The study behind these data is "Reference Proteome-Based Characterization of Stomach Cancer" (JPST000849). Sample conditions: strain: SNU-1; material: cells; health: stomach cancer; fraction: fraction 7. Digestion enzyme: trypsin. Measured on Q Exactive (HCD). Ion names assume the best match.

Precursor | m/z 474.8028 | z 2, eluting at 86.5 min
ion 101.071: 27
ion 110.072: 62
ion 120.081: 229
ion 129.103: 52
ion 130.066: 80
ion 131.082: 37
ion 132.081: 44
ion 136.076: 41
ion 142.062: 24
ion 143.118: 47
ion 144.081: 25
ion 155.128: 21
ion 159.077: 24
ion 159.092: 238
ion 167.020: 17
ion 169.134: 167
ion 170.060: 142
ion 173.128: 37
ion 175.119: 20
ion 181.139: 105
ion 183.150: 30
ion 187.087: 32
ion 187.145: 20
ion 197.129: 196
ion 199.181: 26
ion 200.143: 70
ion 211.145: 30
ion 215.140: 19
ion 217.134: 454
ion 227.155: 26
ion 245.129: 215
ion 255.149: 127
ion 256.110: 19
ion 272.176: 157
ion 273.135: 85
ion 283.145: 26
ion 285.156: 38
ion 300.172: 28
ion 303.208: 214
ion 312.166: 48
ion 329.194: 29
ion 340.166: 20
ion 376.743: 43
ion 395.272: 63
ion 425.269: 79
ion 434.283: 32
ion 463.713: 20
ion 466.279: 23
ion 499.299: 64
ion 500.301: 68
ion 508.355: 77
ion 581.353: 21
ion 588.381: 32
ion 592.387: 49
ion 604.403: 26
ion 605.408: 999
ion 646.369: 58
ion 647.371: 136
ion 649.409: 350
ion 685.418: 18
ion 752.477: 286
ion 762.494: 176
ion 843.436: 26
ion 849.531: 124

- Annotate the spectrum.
  y1 +R(+6.02) 181.139, y3 +TL 395.272, y4 +L 508.355, y5 +P 605.408, y5++ 303.208, y6 +F 752.477, y6++ 376.743, y7 +P 849.531, y7++ 425.269, b2 +VP 197.129, y5-NH3 588.381, a2 169.134, int PL-CO 183.150, int LT-CO 187.145, int PL 211.145, int LT 215.140, int PF-CO 217.134, int PF 245.129, imm(F) 120.081

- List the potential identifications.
  VPFPLTLR(+6.02) (99%)

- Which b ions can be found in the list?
  b2.